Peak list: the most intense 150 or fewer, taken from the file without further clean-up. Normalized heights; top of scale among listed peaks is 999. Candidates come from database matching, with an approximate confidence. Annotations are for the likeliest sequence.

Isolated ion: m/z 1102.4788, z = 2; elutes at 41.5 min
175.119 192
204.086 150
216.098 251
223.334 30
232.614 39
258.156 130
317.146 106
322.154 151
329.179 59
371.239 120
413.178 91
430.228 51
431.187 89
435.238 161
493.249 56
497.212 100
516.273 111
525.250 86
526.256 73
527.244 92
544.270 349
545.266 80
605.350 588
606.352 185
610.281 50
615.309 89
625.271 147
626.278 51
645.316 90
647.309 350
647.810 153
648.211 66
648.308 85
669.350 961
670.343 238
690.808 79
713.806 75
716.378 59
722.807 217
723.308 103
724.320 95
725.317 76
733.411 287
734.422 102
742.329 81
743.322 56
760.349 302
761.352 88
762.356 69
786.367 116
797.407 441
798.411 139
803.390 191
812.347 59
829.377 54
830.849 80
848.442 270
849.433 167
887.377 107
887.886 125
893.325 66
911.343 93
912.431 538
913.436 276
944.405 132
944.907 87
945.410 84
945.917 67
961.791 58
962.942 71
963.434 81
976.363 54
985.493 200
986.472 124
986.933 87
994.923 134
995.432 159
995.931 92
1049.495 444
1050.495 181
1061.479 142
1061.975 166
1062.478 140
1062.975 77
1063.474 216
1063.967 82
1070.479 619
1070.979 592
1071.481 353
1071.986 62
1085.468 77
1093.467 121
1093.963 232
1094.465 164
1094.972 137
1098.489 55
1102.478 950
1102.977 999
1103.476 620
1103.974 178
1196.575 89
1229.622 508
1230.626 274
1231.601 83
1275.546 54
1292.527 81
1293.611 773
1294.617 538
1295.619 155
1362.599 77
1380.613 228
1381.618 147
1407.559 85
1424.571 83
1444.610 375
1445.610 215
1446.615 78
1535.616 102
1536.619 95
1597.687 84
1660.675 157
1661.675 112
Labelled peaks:
175.119: y1
322.154: y2
435.238: y3
669.350: y5
797.407: y6
912.431: y7
1049.495: y8
1196.575: y9
1293.611: y10
647.309: y10^2+
1444.610: y11
722.807: y11^2+
1660.675: y13
830.849: y13^2+
887.377: y14^2+
944.405: y15^2+
994.923: y16^2+
216.098: b2
317.146: b3
431.187: b4
544.270: b5
645.316: b6
760.349: b7
911.343: b8
1292.527: b11
1407.559: b12
1535.616: b13
258.156: y2-CH4SO
371.239: y3-CH4SO
605.350: y5-CH4SO
733.411: y6-CH4SO
985.493: y8-CH4SO
1229.622: y10-CH4SO
615.309: y10-CH4SO^2+
1380.613: y11-CH4SO
690.808: y11-CH4SO^2+
713.806: y11-H2O^2+
413.178: b4-H2O
527.244: b5-NH3
742.329: b7-H2O
743.322: b7-NH3
893.325: b8-H2O
516.273: a5
1070.479: p-CH4SO^2+
1093.467: p-H2O^2+
1093.963: p-NH3^2+
1102.478: p^2+
329.179: internal TNL
430.228: internal TNLT
497.212: internal PFHD
625.271: internal PFHDQ
606.352: y5-CH4SO isotope
626.278: internal PFHDQ isotope
647.810: y10^2+ isotope
648.308: y10^2+ 2nd isotope
723.308: y11^2+ isotope
761.352: b7 isotope
762.356: b7 2nd isotope
798.411: y6 isotope
887.886: y14^2+ isotope
913.436: y7 isotope
944.907: y15^2+ isotope
945.410: y15^2+ 2nd isotope
945.917: y15^2+ 3rd isotope
995.432: y16^2+ isotope
995.931: y16^2+ 2nd isotope
1050.495: y8 isotope
1070.979: p-CH4SO^2+ isotope
1071.481: p-CH4SO^2+ 2nd isotope
1071.986: p-CH4SO^2+ 3rd isotope
1094.465: p-NH3^2+ isotope
1094.972: p-NH3^2+ 2nd isotope
1102.977: p^2+ isotope
1103.476: p^2+ 2nd isotope
1103.974: p^2+ 3rd isotope
1230.626: y10-CH4SO isotope
1294.617: y10 isotope
1295.619: y10 2nd isotope
1381.618: y11-CH4SO isotope
1445.610: y11 isotope
1446.615: y11 2nd isotope
1536.619: b13 isotope
1661.675: y13 isotope
Matches:
* SQTNLTDC[Trioxidation]PFHDQPHLM[Oxidation]R: 90%
Modifications: trioxidation on C8 and oxidation on M17
Formula: C90H138N28O33S2
Calculated monoisotopic mass: 2202.9423 Da
Intensity explained: 83%
Cleavages seen: 15 of 17
Protein match: Cystatin-C (Cst3, P21460)
Position in protein: 96-113
Protein's organism: Mus musculus
Observed mass: 2202.943 Da

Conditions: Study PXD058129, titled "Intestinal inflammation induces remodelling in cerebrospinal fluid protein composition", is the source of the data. Taxon: Mus musculus. Enzyme: trypsin. Spectrometer: Q Exactive.